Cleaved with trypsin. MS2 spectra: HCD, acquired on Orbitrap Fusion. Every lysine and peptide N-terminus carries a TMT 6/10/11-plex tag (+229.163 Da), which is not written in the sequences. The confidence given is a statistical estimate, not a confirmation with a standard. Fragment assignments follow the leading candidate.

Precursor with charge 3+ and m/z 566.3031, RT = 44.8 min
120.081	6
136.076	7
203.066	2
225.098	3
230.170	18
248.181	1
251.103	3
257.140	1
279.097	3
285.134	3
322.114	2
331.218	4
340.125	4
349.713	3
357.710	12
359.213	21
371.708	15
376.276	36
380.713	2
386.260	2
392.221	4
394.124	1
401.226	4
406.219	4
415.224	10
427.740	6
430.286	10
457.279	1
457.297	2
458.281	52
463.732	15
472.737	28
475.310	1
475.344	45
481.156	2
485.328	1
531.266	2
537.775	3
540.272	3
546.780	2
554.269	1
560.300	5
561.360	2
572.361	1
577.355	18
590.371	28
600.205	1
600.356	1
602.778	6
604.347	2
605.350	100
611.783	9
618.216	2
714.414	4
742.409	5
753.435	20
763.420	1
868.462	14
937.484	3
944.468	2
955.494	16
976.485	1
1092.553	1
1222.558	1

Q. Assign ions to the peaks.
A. 376.28 y1+ +K, 475.34 y2+ +V, 590.37 y3+ +D, 753.44 y4+ +Y, 868.46 y5+ +D, 955.49 y6+ +S, 1092.55 y7+ +H, 546.78 y7++, 359.21 b1+ +E, 458.28 b2+ +V, 605.35 b3+ +F, 742.41 b4+ +H, 371.71 b4++, 415.22 b5++ +S, 944.47 b6+ +D, 472.74 b6++, 554.27 b7++ +Y, 1222.56 b8+ +D, 611.78 b8++, 572.36 y3-H2O+, 937.48 y6-H2O+, 537.78 y7-H2O++, 406.22 b5-H2O++, 463.73 b6-H2O++, 602.78 b8-H2O++, 331.22 a1+, 430.29 a2+, 577.36 a3+, 714.41 a4+, 560.30 prec-H2O+++, 203.07 internal SD, 225.10 internal HS, 251.10 internal DY-CO, 257.14 internal FH-CO, 279.10 internal DY, 285.13 internal FH, 322.11 internal HSD-H2O, 340.13 internal HSD, 394.12 internal DYD, 481.16 internal SDYD, 120.08 F immonium, 136.08 Y immonium, 230.17 intact tag

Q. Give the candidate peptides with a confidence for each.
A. EVFHSDYDVK
Probability correct: 99%
Runners-up: none close

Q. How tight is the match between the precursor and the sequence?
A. The expected m/z is 566.3031, making the error +0.1 ppm.

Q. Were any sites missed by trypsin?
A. Missed cleavages: none.